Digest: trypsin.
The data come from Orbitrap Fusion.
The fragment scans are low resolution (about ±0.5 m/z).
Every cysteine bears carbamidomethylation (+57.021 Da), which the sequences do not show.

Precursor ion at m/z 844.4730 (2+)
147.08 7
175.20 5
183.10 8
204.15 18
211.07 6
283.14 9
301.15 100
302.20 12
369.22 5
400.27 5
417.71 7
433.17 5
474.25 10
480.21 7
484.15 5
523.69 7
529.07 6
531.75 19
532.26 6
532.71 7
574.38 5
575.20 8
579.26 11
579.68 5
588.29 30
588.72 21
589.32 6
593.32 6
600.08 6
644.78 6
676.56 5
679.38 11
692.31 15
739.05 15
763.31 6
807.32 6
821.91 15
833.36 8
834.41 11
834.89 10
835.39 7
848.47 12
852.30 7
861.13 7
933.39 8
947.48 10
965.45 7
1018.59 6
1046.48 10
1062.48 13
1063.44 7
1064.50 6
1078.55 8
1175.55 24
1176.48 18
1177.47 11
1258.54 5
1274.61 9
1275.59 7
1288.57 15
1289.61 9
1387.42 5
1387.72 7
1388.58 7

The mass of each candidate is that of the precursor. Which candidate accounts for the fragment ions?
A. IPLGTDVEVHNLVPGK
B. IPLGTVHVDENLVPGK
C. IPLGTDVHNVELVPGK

Which one? C, IPLGTDVHNVELVPGK. Count the b and y ions that match: 12 for A, 12 for B and 17 for C.

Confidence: 99%
Peak identities:
- y1, 147.08
- y2, 204.15
- y3, 301.15
- y4, 400.27
- b2, 211.07
- b8, 833.36
- b9, 947.48
- b9^2, 474.25
- b10, 1046.48
- b11, 1175.55
- b11^2, 588.29
- b12, 1288.57
- b13, 1387.72
- y3-H2O, 283.14
- b6-H2O, 579.26
- a2, 183.10
- a10, 1018.59
- b11+i, 1176.48